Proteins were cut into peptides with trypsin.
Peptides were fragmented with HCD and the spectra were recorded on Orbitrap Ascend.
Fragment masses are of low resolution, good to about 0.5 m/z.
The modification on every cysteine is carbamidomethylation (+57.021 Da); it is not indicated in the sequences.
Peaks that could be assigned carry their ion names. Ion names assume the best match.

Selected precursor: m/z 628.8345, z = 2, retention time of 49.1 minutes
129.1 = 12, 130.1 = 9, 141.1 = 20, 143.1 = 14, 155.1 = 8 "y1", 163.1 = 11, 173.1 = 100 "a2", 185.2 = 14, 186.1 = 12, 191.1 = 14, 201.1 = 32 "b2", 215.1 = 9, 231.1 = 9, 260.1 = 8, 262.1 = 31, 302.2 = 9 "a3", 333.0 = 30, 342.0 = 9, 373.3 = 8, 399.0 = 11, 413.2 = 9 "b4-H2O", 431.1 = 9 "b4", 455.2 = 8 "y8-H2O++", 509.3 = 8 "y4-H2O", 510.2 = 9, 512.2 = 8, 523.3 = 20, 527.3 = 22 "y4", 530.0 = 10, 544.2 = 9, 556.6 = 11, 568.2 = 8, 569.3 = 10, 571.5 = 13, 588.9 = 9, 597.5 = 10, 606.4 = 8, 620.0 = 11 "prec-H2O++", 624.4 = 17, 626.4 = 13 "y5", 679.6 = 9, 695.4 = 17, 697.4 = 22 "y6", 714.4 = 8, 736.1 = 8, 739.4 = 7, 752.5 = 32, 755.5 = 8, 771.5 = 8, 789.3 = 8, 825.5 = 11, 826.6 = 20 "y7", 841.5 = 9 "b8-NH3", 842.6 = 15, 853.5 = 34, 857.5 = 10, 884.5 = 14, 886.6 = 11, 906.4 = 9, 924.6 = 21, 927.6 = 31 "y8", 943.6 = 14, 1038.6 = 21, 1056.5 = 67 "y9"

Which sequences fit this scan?
TVETEAVQMLK(+8) (confident)

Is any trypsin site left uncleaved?
No missed sites.

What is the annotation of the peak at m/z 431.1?
The m/z 431.1 peak is b4, meaning the first 4 residues (TVET), charge 1+.

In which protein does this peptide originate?
Serine/threonine-protein phosphatase 2A 56 kDa regulatory subunit delta isoform (PPP2R5D, Q14738), residues 550 to 560.

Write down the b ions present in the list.
b2 and b4.